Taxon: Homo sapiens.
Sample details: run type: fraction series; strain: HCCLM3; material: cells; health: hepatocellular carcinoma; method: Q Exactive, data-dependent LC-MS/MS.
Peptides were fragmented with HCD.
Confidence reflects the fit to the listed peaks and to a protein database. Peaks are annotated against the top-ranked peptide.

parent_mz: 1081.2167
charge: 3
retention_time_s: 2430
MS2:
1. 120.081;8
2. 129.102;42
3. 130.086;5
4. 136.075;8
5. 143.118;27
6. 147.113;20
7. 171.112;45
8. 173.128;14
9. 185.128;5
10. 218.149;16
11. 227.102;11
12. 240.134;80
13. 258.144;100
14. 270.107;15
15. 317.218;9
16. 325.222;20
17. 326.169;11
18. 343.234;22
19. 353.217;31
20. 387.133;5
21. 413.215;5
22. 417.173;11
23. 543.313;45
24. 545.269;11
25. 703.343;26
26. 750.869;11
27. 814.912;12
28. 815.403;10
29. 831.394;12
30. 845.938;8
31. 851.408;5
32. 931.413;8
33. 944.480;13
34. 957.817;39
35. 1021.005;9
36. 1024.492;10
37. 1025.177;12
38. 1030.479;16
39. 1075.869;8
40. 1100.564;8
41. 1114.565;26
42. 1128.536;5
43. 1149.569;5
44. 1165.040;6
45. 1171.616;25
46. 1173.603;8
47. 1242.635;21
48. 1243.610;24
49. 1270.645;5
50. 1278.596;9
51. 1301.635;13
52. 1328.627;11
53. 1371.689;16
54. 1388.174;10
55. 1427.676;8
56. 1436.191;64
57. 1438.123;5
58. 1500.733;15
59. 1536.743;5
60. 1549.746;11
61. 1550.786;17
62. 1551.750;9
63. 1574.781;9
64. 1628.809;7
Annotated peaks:
m/z 258.144: b3
m/z 240.134: b3-H2O
m/z 1436.191: y27^2+
m/z 171.112: b2
m/z 543.313: y5
m/z 129.102: y1-H2O
m/z 353.217: b4-H2O
m/z 143.118: a2
m/z 703.343: y6
m/z 1171.616: y11
m/z 1242.635: y12
m/z 147.113: y1
m/z 218.149: y2
m/z 1371.689: y13
m/z 270.107: int PGD
m/z 1500.733: y14
m/z 1301.635: b12
m/z 944.480: y8
m/z 831.394: y7
m/z 814.912: y15^2+
m/z 417.173: int PGDF
m/z 326.169: int PEV
m/z 750.869: y14^2+
m/z 545.269: int PGDFK
m/z 227.102: int PE
m/z 317.218: y3
m/z 1427.676: y27-NH3^2+
m/z 120.081: F immonium
m/z 1628.809: y15
m/z 387.133: int C(cam)PE
m/z 130.086: y1-NH3
m/z 1149.569: b23^2+
Ranked matches:
#1 VASLPGDFKQEEVGGVKEEAGGLLQC(cam)PEVAK (confident)
PTMs: carbamidomethylation on C26
Mass error: -1.7 ppm
Intensity explained: 67%
Bond coverage: 16 of 30
From protein: Retinoic acid-induced protein 1 (RAI1, Q7Z5J4)
Protein's organism: Homo sapiens
Neutral mass: 3240.628 Da